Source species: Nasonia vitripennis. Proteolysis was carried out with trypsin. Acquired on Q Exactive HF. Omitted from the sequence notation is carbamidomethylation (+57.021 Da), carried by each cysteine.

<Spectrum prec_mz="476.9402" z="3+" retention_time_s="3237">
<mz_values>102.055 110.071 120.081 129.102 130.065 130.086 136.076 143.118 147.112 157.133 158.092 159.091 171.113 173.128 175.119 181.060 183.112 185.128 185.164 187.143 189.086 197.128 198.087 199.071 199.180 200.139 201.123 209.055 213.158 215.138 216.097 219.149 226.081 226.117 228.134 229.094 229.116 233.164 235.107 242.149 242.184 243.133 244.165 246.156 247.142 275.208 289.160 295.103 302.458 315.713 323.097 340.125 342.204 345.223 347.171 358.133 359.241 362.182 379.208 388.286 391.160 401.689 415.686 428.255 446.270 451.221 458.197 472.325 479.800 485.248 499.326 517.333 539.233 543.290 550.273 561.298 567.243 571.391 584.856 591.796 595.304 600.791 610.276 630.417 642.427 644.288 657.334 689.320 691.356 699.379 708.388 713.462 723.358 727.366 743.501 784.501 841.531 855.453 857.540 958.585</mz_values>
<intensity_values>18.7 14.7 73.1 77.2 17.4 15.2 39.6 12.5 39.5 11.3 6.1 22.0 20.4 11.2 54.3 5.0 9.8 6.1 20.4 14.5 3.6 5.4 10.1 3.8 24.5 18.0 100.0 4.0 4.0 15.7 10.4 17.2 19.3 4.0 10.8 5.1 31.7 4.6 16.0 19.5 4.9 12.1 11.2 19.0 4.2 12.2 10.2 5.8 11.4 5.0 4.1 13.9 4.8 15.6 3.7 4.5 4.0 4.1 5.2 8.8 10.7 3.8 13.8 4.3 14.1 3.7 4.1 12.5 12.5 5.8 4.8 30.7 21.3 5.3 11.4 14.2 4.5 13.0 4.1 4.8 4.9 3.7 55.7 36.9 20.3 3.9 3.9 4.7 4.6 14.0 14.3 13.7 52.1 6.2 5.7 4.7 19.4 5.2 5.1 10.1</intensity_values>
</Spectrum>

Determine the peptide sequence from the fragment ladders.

For precursor m/z 476.9402 and charge 3+: neutral mass 1427.799 Da.

Beginning at water plus a proton (19.018), read the y ions from the C-terminus:
y1 147.112: +128.094 = K
y2 275.208: +128.096 = K
y3 388.286: +113.078 = L/I
y4 517.333: +129.047 = E
y5 630.417: +113.084 = L/I
y6 743.501: +113.084 = L/I
y7 857.540: +114.039 = N
y8 958.585: +101.045 = T
Gap from the last y ion to MH+: 470.22 = an unread stretch

Sequence with mass gaps: [470.22 Da]TNLLELKK. Mass does not tell L from I, so L stands for either.

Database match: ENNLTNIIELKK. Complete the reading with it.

- ENNL: calculated 470.213, observed 470.22
The whole peptide comes to 1427.798 Da, against 1427.799 measured.

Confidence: 0.99
Fragment ions: 147.11: y1, 275.21: y2, 388.29: y3, 517.33: y4, 630.42: y5, 315.71: y5²⁺, 743.50: y6, 857.54: y7, 958.59: y8, 479.80: y8²⁺, 358.13: b3, 129.10: y1-H2O, 130.09: y1-NH3, 499.33: y4-H2O, 584.86: y10-NH3²⁺, 226.08: b2-H2O, 340.13: b3-H2O, 102.06: a1, 216.10: a2